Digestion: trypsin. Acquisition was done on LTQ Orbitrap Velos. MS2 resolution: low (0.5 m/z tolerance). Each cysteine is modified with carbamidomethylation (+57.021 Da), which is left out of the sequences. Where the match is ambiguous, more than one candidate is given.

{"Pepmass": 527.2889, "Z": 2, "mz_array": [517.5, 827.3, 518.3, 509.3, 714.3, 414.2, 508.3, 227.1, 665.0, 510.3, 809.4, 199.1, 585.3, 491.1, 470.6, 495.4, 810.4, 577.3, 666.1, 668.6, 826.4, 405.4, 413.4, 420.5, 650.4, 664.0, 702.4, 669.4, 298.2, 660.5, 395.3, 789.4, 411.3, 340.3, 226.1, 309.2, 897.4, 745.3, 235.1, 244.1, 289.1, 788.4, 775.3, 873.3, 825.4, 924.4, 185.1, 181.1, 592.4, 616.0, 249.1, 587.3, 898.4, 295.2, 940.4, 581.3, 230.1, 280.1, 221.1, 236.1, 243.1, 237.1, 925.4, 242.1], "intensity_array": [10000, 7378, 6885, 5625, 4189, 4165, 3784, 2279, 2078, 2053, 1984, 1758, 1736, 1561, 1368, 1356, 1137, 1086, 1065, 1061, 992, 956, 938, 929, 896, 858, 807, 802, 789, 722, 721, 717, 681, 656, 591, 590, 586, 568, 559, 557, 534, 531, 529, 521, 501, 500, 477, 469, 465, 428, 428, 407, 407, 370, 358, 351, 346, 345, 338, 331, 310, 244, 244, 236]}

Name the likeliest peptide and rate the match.
LLIEM[+15.9949]EQR[+6.0201], probability 0.99

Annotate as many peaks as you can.
827.3 y6, 714.3 y5, 414.2 y6++, 227.1 b2, 809.4 y6-H2O, 199.1 a2, 585.3 y4, 470.6 y7++, 810.4 y6-H2O 13C, 405.4 y6-H2O++, 340.3 b3, 309.2 y2, 745.3 b6, 873.3 b7, 181.1 y1, 940.4 y7

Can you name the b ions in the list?
b2, b3, b6 and b7.